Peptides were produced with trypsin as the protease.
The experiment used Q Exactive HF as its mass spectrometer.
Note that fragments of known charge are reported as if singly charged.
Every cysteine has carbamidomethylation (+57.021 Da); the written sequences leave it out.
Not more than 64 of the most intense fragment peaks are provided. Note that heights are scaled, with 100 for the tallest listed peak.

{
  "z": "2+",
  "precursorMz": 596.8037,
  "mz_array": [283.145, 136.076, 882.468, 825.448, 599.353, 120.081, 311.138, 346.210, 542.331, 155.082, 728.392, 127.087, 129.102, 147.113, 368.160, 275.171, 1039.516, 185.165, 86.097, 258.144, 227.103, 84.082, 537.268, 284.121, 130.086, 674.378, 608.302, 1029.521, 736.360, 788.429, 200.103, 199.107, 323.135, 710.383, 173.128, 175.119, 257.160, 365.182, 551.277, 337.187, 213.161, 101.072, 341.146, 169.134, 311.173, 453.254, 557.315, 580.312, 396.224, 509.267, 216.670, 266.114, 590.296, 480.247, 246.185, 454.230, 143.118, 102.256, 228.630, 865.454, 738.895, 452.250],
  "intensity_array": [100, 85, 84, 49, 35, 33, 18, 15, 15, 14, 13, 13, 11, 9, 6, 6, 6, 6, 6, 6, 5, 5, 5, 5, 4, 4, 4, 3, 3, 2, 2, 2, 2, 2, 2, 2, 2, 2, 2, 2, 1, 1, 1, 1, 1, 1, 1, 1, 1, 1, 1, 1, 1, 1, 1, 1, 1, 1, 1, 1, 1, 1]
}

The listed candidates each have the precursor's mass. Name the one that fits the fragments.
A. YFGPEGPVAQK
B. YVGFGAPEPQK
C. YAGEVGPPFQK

A: YFGPEGPVAQK.

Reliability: confident, 99%
Explained peaks: a2 at 283.145; Y immonium at 136.076; y9 at 882.468; y8 at 825.448; y6 at 599.353; F immonium at 120.081; b2 at 311.138; y3 at 346.210; y5 at 542.331; int. GP at 155.082; y7 at 728.392; int. GP-CO at 127.087; y1-H2O at 129.102; y1 at 147.113; b3 at 368.160; y2 at 275.171; y2-NH3 at 258.144; int. PE at 227.103; K-NH3 immonium at 84.082; y1-NH3 at 130.086; y10 at 1029.521; int. AQ at 200.103; int. PE-CO at 199.107; y7-H2O at 710.383; y2-H2O at 257.160; Q immonium at 101.072; int. GPEG at 341.146; int. PVAQ at 396.224; int. PEGPV at 480.247; y9-NH3 at 865.454